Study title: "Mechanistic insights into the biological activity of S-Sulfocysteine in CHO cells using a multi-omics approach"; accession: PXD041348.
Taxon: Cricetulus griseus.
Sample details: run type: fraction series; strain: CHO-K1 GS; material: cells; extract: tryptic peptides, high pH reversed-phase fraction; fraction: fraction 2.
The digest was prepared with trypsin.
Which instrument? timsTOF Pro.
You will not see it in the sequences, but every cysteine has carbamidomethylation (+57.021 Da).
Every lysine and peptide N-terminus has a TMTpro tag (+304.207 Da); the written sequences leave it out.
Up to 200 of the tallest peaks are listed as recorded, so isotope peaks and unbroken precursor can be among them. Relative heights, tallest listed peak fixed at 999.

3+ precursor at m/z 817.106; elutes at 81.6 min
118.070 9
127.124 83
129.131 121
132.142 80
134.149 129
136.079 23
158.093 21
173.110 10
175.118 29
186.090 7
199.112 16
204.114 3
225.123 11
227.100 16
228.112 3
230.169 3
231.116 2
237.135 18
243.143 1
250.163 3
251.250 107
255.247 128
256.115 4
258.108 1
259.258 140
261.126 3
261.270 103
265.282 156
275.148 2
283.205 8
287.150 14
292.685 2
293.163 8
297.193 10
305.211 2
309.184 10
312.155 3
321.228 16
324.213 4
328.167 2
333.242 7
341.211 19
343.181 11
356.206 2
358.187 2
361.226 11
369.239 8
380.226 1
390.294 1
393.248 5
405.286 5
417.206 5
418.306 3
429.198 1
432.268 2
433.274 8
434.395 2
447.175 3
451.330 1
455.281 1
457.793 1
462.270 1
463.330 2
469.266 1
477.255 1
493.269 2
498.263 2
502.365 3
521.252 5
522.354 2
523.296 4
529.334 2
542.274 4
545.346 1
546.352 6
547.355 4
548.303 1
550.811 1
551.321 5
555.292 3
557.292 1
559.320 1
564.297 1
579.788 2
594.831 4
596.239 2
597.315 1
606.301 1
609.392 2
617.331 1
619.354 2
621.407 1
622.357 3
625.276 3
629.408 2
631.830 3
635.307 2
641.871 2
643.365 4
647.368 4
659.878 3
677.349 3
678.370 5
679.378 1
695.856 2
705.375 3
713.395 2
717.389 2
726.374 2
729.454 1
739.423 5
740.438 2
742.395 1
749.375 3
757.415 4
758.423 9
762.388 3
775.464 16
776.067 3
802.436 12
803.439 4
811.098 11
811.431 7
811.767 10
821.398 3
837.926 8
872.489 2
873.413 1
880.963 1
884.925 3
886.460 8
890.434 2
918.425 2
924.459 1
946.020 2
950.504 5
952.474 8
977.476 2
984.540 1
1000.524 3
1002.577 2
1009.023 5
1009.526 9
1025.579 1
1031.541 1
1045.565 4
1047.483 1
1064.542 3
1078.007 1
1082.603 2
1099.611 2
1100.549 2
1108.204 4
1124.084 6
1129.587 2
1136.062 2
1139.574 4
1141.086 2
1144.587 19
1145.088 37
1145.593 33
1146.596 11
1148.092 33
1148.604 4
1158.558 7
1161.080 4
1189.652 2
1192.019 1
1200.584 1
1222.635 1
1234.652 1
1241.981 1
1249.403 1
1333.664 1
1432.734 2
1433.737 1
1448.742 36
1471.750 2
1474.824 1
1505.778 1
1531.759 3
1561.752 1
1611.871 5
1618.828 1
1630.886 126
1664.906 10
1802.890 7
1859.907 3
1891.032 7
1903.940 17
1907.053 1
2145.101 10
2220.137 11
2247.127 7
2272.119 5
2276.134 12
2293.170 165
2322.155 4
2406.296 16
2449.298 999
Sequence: QLTQPEVSYGREPTPTVSR
Posterior probability: 90%
Modifications: only the fixed ones | Chemical formula: C100[13C]7H174N28[15N]2O35 | Share of listed intensity explained: 49% | Cleavages seen: 10 of 18 | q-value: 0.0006 | Observed mass: 2448.296 Da
Fragment matches: tag reporter at 127.124 | tag reporter at 129.131 | tag reporter at 132.142 | tag reporter at 134.149 | y(1)-NH3 at 158.093 | y(1) at 175.118 | tag ion at 305.211 | b(1) at 433.274 | b(2) at 546.352 | b(2) isotope at 547.355 | y(5) at 559.320 | y(11)++ at 631.830 | y(7) at 757.415 | b(4) at 775.464 | parent-H2O+++ at 811.098 | parent-H2O+++ isotope at 811.431 | parent-H2O+++ 2nd isotope at 811.767 | y(15)++ at 837.926 | y(8) at 886.460 | y(17)++ at 952.474 | y(18)++ at 1009.023 | y(18)++ isotope at 1009.526 | b(7)-H2O at 1082.603 | b(18)-NH3++ at 1129.587 | y(13) at 1448.742 | y(16) at 1802.890 | y(17) at 1903.940 | parent at 2449.298